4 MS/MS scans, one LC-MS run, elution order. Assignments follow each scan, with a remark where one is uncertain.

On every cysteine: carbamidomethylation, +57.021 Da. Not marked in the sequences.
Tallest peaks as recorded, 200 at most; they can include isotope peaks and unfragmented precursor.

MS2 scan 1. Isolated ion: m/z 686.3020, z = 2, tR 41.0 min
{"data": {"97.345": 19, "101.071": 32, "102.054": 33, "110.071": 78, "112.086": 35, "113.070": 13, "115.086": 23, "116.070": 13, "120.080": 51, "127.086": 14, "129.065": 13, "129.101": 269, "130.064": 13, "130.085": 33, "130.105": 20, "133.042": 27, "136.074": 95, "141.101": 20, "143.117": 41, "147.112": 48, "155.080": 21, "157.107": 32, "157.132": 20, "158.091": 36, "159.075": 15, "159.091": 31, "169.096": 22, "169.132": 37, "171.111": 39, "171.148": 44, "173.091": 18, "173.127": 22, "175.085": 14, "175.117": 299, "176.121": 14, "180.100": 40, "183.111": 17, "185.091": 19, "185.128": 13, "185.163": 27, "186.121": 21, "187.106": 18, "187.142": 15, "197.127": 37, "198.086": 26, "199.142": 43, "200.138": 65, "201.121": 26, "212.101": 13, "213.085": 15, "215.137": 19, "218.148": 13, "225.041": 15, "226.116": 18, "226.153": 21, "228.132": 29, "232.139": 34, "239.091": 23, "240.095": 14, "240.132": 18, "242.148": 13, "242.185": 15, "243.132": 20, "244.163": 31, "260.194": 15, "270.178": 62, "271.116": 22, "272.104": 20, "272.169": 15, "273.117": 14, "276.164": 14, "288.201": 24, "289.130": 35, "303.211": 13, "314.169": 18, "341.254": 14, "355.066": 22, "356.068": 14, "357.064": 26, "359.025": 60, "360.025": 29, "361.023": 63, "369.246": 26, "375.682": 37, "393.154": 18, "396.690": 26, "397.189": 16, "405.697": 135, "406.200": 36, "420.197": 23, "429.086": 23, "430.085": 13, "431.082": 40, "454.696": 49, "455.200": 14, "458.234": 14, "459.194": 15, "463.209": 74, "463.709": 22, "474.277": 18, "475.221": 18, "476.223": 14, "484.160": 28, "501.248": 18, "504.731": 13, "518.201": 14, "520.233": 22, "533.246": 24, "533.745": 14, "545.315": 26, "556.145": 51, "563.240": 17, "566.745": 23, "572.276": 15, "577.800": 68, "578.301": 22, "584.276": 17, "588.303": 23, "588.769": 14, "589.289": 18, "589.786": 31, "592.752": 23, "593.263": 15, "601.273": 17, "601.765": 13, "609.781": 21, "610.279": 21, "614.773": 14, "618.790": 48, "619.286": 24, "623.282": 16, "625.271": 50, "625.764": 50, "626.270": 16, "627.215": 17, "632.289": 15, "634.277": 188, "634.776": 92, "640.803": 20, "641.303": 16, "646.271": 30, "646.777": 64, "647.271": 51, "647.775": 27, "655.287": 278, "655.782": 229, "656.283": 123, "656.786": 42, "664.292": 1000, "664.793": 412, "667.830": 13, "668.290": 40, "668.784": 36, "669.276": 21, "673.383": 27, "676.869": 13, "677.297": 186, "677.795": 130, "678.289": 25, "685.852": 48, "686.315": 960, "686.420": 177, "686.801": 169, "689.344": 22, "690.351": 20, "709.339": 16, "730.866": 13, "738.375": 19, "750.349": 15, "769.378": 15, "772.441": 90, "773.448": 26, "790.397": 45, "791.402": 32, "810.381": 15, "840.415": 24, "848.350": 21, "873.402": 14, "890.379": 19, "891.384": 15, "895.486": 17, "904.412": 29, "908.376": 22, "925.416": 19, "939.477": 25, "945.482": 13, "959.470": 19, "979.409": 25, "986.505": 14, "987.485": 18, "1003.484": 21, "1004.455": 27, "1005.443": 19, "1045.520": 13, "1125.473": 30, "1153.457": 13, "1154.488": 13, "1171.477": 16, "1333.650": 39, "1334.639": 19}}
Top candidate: unassigned
Observed mass: 1370.589 Da

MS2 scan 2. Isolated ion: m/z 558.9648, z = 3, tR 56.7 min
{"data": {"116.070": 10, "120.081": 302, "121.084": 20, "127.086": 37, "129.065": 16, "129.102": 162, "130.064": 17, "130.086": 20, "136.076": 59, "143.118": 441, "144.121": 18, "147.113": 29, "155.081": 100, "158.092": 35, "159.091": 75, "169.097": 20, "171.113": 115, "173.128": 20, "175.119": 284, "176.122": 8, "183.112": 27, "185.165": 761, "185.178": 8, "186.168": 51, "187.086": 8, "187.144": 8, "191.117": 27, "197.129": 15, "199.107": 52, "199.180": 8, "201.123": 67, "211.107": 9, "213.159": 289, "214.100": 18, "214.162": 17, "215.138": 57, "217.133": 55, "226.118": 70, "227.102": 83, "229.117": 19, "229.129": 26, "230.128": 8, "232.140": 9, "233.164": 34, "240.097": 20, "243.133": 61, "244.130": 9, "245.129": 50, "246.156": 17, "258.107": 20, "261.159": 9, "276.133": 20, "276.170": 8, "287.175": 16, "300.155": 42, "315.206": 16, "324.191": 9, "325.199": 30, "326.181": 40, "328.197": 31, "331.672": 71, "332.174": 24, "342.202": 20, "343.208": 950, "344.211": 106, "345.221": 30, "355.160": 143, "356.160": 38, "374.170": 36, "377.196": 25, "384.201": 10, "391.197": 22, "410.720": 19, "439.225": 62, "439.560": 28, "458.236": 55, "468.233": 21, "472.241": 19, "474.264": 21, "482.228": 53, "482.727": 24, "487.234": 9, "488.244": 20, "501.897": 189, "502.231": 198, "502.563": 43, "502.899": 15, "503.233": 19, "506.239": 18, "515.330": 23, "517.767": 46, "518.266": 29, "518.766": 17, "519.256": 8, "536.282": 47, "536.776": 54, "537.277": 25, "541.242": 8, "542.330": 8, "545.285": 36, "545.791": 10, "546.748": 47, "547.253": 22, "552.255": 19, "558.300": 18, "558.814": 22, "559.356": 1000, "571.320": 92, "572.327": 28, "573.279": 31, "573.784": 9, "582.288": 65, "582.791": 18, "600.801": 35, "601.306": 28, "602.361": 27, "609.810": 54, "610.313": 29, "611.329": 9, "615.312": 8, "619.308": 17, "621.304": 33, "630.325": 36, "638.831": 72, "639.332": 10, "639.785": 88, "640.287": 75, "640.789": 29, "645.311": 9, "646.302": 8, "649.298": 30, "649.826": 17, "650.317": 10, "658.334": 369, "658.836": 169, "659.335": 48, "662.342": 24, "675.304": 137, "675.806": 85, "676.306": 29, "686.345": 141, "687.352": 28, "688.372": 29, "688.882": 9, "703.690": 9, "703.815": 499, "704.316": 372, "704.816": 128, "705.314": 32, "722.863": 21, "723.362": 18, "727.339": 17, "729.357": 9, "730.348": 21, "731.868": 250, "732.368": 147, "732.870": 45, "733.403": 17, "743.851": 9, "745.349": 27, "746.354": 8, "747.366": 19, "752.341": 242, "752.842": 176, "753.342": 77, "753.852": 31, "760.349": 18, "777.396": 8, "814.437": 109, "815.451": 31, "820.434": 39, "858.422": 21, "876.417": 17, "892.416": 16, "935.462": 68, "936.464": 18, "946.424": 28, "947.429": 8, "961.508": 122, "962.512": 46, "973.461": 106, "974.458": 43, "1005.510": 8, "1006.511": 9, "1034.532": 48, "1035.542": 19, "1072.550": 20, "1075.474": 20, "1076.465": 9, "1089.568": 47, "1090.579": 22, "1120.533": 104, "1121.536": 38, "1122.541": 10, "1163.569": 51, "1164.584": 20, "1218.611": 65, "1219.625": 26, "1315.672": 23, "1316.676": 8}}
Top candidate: VIFPEQFKDIDPAR
How sure: 99%
Modifications: none; Elemental formula: C78H119N19O22; Monoisotopic mass: 1673.8777 Da; Explained intensity: 48%; Observed mass: 1673.873 Da
Annotation:
175.119	y1
246.156	y2
343.208	y3
458.236	y4
571.320	y5
686.345	y6
814.437	y7
961.508	y8
1089.568	y9
545.285	y9^2
1218.611	y10
609.810	y10^2
1315.672	y11
658.334	y11^2
439.225	y11^3
731.868	y12^2
488.244	y12^3
213.159	b2
158.092	y1-17
229.129	y2-17
325.199	y3-18
326.181	y3-17
1072.550	y9-17
536.282	y9-18^2
536.776	y9-17^2
600.801	y10-18^2
649.826	y11-17^2
722.863	y12-18^2
185.165	a2
169.097	int(PA)
199.107	int(PE-28)
201.123	int(DI-28)
217.133	int(FP-28)
227.102	int(PE)
229.117	int(DI)
233.164	int(IF-28)
240.097	int(EQ-18)
244.130	int(KD)
245.129	int(FP)
258.107	int(EQ)
261.159	int(IF)
276.133	int(QF)
276.170	int(FK)
355.160	int(PEQ)
356.160	int(FPE-18)
374.170	int(FPE)
391.197	int(FKD)
472.241	int(KDID)
502.231	int(FPEQ)
519.256	int(QFKD)
630.325	int(PEQFK)
745.349	int(PEQFKD)
120.081	imm F
121.084	imm F isotope
176.122	y1 isotope
186.168	a2 isotope
214.162	b2 isotope
344.211	y3 isotope
439.560	y11^3 isotope
503.233	int(FPEQ) isotope
537.277	y9-17^2 isotope
545.791	y9^2 isotope
572.327	y5 isotope
601.306	y10-18^2 isotope
610.313	y10^2 isotope
658.836	y11^2 isotope
659.335	y11^2 2nd isotope
687.352	y6 isotope
723.362	y12-18^2 isotope
732.368	y12^2 isotope
732.870	y12^2 2nd isotope
746.354	int(PEQFKD) isotope
962.512	y8 isotope
1090.579	y9 isotope
1219.625	y10 isotope
1316.676	y11 isotope

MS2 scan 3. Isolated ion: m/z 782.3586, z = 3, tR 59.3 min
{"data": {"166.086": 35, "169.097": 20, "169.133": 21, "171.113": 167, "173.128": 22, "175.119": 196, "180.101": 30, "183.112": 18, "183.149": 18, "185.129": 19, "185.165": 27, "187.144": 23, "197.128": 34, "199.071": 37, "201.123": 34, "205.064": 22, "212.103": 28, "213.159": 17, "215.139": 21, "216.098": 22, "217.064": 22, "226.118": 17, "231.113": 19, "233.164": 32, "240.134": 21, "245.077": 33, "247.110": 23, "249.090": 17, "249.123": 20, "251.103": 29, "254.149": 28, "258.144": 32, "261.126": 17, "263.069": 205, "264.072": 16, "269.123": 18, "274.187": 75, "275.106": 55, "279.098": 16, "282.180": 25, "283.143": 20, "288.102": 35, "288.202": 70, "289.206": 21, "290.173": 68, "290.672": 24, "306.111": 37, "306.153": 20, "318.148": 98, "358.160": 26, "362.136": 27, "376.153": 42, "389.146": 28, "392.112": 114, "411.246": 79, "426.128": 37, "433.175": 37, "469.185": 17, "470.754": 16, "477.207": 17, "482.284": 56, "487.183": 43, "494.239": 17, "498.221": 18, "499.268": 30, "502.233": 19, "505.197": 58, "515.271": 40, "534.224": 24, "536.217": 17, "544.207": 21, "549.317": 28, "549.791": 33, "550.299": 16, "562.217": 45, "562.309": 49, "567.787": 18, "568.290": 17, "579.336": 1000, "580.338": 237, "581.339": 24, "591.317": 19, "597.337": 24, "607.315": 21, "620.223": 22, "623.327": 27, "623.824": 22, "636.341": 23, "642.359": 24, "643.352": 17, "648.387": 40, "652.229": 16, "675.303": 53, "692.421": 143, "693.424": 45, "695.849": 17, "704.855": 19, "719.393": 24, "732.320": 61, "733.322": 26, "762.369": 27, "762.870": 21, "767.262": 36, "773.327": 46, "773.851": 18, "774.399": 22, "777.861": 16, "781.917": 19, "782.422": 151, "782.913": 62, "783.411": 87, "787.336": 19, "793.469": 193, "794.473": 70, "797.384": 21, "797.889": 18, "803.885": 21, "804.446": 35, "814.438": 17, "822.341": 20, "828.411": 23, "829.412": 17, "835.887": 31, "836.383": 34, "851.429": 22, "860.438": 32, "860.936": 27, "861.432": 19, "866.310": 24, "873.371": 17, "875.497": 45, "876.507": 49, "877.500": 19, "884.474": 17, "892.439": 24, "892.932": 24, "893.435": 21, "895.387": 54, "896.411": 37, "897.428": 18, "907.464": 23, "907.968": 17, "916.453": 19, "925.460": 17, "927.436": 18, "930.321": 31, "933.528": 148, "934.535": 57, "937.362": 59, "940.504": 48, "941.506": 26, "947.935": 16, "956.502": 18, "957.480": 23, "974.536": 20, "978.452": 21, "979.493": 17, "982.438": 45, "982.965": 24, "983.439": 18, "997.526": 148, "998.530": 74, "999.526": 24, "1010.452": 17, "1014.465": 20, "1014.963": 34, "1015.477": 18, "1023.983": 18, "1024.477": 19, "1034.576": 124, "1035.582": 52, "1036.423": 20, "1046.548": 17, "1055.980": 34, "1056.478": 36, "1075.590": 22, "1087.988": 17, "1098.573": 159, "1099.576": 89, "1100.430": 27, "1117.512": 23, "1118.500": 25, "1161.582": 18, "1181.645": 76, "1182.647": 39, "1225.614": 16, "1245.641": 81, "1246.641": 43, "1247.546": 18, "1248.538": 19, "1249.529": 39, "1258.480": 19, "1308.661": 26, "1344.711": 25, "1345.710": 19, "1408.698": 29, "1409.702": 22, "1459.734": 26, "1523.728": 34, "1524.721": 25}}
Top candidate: no confident match
Observed mass: 2344.054 Da

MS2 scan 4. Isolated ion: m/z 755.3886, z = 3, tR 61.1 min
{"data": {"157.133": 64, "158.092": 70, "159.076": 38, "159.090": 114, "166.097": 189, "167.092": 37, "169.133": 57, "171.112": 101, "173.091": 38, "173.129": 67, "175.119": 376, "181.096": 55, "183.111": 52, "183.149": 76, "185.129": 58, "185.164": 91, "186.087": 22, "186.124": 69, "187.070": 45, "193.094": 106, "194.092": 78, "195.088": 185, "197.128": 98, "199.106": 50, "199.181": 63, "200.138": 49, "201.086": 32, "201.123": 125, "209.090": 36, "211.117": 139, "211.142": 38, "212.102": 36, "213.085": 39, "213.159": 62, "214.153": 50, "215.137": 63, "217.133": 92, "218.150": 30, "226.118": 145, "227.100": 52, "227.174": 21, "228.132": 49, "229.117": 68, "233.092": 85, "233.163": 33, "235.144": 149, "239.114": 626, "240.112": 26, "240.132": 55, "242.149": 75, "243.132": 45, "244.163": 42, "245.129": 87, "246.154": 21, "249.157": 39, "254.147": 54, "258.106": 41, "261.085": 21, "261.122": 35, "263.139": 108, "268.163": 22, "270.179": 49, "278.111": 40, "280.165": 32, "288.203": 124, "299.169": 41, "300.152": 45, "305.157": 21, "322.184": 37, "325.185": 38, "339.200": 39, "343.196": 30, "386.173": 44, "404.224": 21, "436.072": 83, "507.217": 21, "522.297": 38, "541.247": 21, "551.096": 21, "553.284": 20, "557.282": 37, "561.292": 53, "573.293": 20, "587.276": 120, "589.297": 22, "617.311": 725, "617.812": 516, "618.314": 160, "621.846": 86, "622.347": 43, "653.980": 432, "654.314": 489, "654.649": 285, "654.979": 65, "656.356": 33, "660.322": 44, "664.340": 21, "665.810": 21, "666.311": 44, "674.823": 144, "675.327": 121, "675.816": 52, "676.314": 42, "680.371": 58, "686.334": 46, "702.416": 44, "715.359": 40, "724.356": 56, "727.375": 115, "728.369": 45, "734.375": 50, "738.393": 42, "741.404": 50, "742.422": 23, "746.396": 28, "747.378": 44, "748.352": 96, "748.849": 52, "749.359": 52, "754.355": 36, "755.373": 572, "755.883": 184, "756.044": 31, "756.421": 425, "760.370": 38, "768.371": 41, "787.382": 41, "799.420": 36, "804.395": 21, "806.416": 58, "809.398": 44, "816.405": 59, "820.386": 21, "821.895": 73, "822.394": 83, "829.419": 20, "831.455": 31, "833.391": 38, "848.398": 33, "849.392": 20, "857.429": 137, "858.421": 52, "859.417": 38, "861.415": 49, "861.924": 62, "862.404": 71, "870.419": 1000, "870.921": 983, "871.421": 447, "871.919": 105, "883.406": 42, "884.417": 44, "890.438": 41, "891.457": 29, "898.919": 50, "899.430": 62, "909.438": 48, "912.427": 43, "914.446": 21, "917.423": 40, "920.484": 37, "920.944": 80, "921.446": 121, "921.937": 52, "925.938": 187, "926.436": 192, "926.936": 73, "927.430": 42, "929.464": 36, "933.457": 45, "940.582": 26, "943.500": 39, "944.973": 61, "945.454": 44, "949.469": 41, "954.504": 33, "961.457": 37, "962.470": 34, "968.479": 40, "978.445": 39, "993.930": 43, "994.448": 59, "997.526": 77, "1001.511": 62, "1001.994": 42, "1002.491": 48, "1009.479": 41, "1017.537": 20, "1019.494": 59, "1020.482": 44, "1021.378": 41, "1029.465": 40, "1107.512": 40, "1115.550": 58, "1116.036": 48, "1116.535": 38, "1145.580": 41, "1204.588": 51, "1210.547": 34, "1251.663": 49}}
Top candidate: VYLAGEIWQGKETLDTGDLR
How sure: 65%
Could also be: another sequence or form, probability 35%
Observed mass: 2263.144 Da
Annotation:
175.119	y1
288.203	y2
561.292	y5
1019.494	y9
909.438	y16^2
944.973	y17^2
1001.511	y18^2
263.139	b2
746.396	b7
738.393	b13^2
158.092	y1-17
245.129	b2-18
235.144	a2
159.090	imm W

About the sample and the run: The sample was sourced from Moorella thermoacetica ATCC 39073. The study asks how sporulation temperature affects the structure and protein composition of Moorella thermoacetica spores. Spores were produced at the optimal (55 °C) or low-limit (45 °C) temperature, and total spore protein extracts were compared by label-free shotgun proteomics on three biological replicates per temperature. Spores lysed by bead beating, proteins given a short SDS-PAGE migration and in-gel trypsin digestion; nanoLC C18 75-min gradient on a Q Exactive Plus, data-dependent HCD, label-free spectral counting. Conditions of this sample: strain: ATCC 39073; material: spores; treatment: sporulation at 55 °C; medium: meat liver agar; extract: total spore protein extract. Cleaved with trypsin. Instrument used: Exactive Plus. Fragmentation used: HCD.